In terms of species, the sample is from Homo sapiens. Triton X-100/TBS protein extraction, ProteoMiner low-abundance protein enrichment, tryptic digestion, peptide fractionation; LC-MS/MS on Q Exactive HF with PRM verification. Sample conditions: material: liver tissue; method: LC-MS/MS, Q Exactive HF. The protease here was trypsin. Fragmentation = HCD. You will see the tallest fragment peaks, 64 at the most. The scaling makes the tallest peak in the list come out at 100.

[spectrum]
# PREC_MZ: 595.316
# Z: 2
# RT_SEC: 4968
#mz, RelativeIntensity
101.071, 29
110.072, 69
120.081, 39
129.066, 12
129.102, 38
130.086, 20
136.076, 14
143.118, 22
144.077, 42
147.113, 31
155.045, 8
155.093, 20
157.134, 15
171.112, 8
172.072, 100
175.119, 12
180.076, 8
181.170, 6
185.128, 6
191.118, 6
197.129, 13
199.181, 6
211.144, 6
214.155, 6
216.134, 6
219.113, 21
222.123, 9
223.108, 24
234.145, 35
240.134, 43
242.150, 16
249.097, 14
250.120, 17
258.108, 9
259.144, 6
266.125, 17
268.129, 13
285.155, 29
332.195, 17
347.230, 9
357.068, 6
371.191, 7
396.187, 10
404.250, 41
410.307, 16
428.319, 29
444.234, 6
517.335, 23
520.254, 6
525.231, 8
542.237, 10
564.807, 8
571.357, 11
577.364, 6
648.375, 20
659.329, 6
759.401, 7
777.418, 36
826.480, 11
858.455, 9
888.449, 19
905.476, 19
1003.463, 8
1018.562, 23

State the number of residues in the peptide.
A total of 10 residues.

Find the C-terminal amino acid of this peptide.
Lysine (K).

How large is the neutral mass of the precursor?
M = (m/z − 1.00728) × 2 = 1188.617 Da.

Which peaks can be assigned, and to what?
101.071 = imm Q, 129.102 = y(1)-H2O+, 130.086 = y(1)-NH3+, 143.118 = int LG-CO, 144.077 = a(1)+, 147.113 = y(1)+, 171.112 = int LG, 172.072 = b(1)+, 214.155 = int LQ-CO, 216.134 = y(2)-H2O+, 234.145 = y(2)+, 242.150 = int LQ, 258.108 = int QE, 268.129 = b(2)-NH3+, 285.155 = b(2)+, 347.230 = y(3)+, 371.191 = int LQE, 396.187 = b(3)-NH3+, 404.250 = y(4)+, 444.234 = y(8)-H2O++, 517.335 = y(5)+, 525.231 = b(4)-NH3+, 648.375 = y(6)+, 759.401 = y(7)-H2O+, 777.418 = y(7)+, 888.449 = y(8)-NH3+, 905.476 = y(8)+, 1018.562 = y(9)+

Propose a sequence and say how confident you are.
#1 (carb)-QLQEMLGLSK (99%)